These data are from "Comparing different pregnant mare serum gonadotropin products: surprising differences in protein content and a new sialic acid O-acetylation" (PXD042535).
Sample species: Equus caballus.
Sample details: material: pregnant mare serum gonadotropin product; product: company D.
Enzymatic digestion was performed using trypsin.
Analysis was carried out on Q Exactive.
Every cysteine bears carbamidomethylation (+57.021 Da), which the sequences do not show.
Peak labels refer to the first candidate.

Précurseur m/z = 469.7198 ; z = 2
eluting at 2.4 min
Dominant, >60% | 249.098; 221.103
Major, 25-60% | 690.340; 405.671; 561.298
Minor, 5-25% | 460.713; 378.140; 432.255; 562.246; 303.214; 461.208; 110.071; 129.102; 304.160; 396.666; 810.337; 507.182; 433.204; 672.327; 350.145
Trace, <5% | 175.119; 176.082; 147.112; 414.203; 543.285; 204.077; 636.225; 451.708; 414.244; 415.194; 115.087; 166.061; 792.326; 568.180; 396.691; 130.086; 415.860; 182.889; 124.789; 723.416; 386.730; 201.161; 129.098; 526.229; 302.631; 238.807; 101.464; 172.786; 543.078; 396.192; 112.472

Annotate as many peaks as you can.
- y1, 147.112
- y2, 303.214
- y3, 432.255
- y4, 561.298
- y5, 690.340
- y6²⁺, 414.203
- b2, 249.098
- b3, 378.140
- b4, 507.182
- b5, 636.225
- b6, 792.326
- b6²⁺, 396.666
- y1-H2O, 129.102
- y1-NH3, 130.086
- y3-H2O, 414.244
- y4-H2O, 543.285
- y5-H2O, 672.327
- a2, 221.103
- a3, 350.145
- p-H2O²⁺, 460.713
- p-NH3²⁺, 461.208
- int EER, 415.194
- immonium H, 110.071

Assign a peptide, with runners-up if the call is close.
[Gln->pyro-Glu]-QHEEERK
Estimated probability: 99%

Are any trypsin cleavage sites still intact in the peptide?
1, on the C-terminal side of R6.

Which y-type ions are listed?
y1, y2, y3, y4, y5 and y6.